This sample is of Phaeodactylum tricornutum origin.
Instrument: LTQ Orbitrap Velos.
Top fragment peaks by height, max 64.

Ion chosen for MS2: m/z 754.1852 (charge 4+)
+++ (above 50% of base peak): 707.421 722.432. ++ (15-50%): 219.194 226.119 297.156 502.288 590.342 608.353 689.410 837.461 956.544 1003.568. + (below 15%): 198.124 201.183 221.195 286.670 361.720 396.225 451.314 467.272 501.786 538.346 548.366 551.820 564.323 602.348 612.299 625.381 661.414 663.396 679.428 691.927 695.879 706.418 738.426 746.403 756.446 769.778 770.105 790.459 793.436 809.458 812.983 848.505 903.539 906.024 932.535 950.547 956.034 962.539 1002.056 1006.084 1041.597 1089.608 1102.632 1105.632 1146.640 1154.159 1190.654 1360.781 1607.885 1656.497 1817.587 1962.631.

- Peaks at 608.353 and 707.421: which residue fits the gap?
  That is a gap of 99.068, so it matches valine (V) (residue mass 99.068).

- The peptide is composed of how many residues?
  20 residues in total.

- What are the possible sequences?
  - [iTRAQ8plex]-TTTVPQAVTDALEK[iTRAQ8plex]LDPSSK[iTRAQ8plex]	firm

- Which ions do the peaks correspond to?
  int. PQ-CO at 198.124; int. PQ at 226.119; int. PQA at 297.156; y4++ at 361.720; int. VPQA at 396.225; y1+ at 451.314; y6-NH3++ at 467.272; y2+ at 538.346; b3-H2O+ at 590.342; y17++++ at 602.348; b3+ at 608.353; int. PQAVTD at 612.299; y3+ at 625.381; int. K[iTRAQ8plex]LD at 661.414; a4+ at 679.428; b4-H2O+ at 689.410; y7++ at 691.927; b4+ at 707.421; y4+ at 722.432; y8++ at 756.446; y16+++ at 769.778; y16+++ 13C at 770.105; int. EK[iTRAQ8plex]LD at 790.459; y9++ at 812.983; y5+ at 837.461; y10++ at 848.505; y11++ at 906.024; b6+ at 932.535; y6+ at 950.547; y12++ at 956.544; b7+ at 1003.568; y13++ at 1006.084; y14++ at 1041.597; b8+ at 1102.632; y15++ at 1105.632; b16++ at 1146.640; y16++ at 1154.159